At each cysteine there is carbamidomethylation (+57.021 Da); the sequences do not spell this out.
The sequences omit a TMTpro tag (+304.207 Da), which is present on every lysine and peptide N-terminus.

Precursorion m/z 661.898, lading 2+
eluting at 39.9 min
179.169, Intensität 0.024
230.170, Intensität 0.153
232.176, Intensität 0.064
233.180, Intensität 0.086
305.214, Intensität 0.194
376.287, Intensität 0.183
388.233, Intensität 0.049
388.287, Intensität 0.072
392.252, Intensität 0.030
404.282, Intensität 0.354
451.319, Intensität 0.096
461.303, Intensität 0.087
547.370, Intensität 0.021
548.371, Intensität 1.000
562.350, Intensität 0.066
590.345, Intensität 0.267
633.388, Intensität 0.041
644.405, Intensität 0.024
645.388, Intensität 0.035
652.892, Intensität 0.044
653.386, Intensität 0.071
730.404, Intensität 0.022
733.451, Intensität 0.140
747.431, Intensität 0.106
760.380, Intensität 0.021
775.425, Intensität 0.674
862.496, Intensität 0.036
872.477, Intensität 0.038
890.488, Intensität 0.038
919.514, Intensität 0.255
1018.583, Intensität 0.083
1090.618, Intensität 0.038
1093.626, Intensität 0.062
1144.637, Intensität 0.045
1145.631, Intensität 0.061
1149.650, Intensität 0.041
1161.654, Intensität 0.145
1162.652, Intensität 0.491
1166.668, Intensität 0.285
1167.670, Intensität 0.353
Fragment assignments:
y1 +K: 451.319
y2 +P: 548.371
y4 +AN: 733.451
y5 +E: 862.496
y6 +G: 919.514
b1 +V: 404.282
b2 +G: 461.303
b3 +E: 590.345
b5 +AN: 775.425
b6 +P: 872.477
y3-H2O: 644.405
y3-NH3: 645.388
a1: 376.287
a3: 562.350
a5: 747.431
parent-H2O++: 652.892
parent-NH3++: 653.386
tag ion: 305.214
Peptide matches:
1) VGEANPK, probability 99%
Modifications: only the fixed ones | Share of listed intensity explained: 62% | Backbone bonds with an ion: 5 of 6 | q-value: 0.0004 | Neutral mass: 1321.781 Da | Stretches of unproven order: A4-N5

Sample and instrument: The biological material was derived from Homo sapiens. Digestion was done with trypsin. Spectra were recorded on Orbitrap Exploris 480 using HCD fragmentation.